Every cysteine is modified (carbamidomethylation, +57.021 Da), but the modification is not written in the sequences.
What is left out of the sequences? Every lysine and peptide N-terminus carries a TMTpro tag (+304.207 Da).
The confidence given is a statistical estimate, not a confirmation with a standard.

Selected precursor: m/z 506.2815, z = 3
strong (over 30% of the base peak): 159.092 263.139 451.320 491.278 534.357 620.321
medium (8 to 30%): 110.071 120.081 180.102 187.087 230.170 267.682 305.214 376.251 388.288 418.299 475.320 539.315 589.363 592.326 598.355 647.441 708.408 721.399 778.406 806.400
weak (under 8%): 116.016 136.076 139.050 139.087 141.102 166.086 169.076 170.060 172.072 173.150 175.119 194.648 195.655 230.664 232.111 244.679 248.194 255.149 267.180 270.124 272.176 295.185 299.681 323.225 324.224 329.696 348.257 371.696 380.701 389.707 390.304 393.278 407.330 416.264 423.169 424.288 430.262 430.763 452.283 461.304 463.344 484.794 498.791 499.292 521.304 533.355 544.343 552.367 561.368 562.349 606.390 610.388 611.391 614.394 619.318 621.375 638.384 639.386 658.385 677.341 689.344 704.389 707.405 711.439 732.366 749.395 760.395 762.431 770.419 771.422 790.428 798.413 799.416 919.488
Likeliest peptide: ADEWLM[Oxidation]K, probability 0.99
PTMs: oxidation on M6
Cleavages seen: 6 of 6
Observed mass: 1515.823 Da
Fragment assignments:
159.09	immonium W
267.68	y2-CH4SO²⁺
299.68	y2²⁺
305.21	cleaved tag
348.26	a1
376.25	b1
451.32	y1
491.28	b2
534.36	y2-CH4SO
592.33	a3
598.36	y2
620.32	b3
647.44	y3-CH4SO
711.44	y3
778.41	a4
806.40	b4
919.49	b5

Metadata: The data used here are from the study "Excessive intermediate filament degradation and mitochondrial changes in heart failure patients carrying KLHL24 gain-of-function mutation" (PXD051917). The sample was obtained from Homo sapiens. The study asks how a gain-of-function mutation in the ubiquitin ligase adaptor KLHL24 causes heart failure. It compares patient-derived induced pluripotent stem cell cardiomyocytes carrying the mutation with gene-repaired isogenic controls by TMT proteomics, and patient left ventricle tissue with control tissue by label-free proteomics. Cleaved with trypsin. Peptides were fragmented with HCD and the spectra were recorded on Orbitrap Exploris 480.